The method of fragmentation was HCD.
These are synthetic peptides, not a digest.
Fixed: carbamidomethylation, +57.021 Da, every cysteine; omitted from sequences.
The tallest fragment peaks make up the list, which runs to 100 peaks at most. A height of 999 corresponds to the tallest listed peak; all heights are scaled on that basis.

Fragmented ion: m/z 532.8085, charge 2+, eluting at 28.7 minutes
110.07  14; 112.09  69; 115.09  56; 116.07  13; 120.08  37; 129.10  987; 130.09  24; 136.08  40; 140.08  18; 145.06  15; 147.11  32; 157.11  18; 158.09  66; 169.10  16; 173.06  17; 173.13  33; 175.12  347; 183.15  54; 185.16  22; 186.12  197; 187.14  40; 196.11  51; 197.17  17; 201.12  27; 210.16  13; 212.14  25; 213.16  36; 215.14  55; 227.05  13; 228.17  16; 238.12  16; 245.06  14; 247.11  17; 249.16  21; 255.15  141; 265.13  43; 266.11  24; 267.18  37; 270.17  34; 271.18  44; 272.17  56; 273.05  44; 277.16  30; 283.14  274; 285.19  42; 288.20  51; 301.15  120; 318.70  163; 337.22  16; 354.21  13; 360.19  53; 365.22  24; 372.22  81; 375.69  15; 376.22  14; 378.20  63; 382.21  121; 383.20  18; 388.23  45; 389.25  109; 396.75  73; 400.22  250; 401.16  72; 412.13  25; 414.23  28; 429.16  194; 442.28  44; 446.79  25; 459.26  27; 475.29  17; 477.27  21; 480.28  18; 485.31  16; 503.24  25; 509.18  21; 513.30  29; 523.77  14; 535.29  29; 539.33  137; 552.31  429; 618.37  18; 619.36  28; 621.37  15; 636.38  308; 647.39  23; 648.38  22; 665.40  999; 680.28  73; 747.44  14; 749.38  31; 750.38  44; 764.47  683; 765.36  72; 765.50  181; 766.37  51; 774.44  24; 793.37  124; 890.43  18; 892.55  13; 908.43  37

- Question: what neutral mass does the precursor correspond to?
  1063.602 Da, from (m/z − 1.00728) × 2.

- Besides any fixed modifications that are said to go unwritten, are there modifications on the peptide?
  None to report.

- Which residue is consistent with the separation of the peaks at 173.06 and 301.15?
  A difference of 128.09 is observed; it matches lysine (K), residue mass 128.09.

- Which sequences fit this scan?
  DGKVLYTIR
Estimated probability: 99%

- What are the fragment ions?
  112.09 [immonium R-NH3]; 136.08 [immonium Y]; 145.06 [a2]; 157.11 [y1-H2O]; 158.09 [y1-NH3]; 173.06 [b2]; 175.12 [y1]; 185.16 [int(VL-CO)]; 186.12 [int(GK)]; 187.14 [int(TI-CO)]; 213.16 [int(VL)]; 215.14 [int(TI)]; 228.17 [int(KV)]; 249.16 [int(LY-CO)]; 271.18 [y2-NH3]; 277.16 [int(LY)]; 283.14 [b3-H2O]; 285.19 [int(GKV)]; 288.20 [y2]; 301.15 [b3]; 360.19 [int(LYT-H2O)]; 372.22 [y3-NH3]; 376.22 [int(VLY)]; 378.20 [int(LYT)]; 382.21 [b4-H2O]; 389.25 [y3]; 400.22 [b4]; 446.79 [y7 2+]; 475.29 [y8 2+]; 477.27 [int(VLYT)]; 485.31 [a5]; 513.30 [b5]; 535.29 [y4-NH3]; 552.31 [y4]; 647.39 [y5-H2O]; 648.38 [y5-NH3]; 665.40 [y5]; 747.44 [y6-NH3]; 764.47 [y6]; 892.55 [y7]